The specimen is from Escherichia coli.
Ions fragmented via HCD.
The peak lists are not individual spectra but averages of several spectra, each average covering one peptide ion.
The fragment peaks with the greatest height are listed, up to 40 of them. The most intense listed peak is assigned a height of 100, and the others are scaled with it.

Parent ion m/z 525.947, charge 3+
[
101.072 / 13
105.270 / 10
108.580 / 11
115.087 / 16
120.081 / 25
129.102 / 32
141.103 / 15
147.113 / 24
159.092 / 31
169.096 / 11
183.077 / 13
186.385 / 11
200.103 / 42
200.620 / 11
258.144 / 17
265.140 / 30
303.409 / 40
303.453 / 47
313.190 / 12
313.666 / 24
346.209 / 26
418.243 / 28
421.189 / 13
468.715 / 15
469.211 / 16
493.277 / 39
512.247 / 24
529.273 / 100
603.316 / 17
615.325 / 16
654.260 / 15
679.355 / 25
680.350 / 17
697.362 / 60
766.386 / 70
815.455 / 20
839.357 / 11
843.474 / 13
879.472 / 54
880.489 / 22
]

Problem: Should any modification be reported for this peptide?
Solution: No, nothing to report.

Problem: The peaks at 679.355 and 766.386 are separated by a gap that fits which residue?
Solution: The peaks are 87.031 apart, matching serine (S) with residue mass 87.032.

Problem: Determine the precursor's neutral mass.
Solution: With 1.00728 as the proton mass, (m/z − 1.00728) × 3 = 1574.819 Da.

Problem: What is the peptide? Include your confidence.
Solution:
* KGNTQPALSWFAQK 99%

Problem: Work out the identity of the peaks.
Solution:
147.11 y1
346.21 y3
493.28 y4
679.36 y5
766.39 y6
879.47 y7
529.27 b5
265.14 b5^2+
313.67 b6^2+
697.36 b7
129.10 y1-H2O
258.14 y2-NH3
169.10 b2-NH3
512.25 b5-NH3
200.10 AQ internal
421.19 SWF internal
101.07 imm(Q)
120.08 imm(F)
159.09 imm(W)
680.35 y5 isotope
880.49 y7 isotope